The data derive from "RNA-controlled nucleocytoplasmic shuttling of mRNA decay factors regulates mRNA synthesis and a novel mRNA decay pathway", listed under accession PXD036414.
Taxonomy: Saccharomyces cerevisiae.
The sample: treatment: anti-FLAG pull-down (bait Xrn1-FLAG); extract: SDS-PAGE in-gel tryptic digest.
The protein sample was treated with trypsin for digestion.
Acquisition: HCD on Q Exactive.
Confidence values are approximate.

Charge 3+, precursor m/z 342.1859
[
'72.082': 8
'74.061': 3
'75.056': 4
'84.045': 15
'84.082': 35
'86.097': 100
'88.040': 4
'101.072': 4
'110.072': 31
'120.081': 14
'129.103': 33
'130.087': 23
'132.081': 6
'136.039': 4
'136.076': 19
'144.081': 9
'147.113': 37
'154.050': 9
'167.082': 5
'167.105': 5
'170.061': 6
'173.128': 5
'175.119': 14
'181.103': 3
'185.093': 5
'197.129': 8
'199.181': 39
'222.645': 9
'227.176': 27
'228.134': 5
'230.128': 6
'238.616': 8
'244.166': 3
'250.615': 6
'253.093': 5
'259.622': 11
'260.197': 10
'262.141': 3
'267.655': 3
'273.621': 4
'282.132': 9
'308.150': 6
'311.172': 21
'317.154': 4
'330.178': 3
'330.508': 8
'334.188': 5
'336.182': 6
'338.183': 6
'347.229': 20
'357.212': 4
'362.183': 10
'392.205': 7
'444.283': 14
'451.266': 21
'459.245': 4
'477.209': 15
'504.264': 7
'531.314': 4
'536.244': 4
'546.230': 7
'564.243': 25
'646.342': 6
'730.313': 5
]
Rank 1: QLHDSPSLK (secure)
Chemical formula: C44H73N13O15
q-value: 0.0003
Source protein: Nucleolar complex protein 2 (NOC2, P39744)
Location: 189-197
Observed mass: 1023.536 Da
Stretches of unproven order: Q1-L2
Fragment annotation:
74.06 → y1++
84.05 → immonium Q-NH3
84.08 → immonium K-NH3
86.10 → immonium L/I
88.04 → immonium D
101.07 → a1+
110.07 → immonium H
129.10 → y1-H2O+
130.09 → y1-NH3+
147.11 → y1+
167.08 → int(SP-H2O)
181.10 → b3-H2O++
185.09 → int(SP)
222.65 → y4++
238.62 → b4-H2O++
253.09 → int(HD)
260.20 → y2+
282.13 → b5-H2O++
336.18 → precursor-H2O+++
347.23 → y3+
362.18 → b3-NH3+
392.21 → y7++
444.28 → y4+
477.21 → b4-NH3+
531.31 → y5+
564.24 → b5-NH3+
646.34 → y6+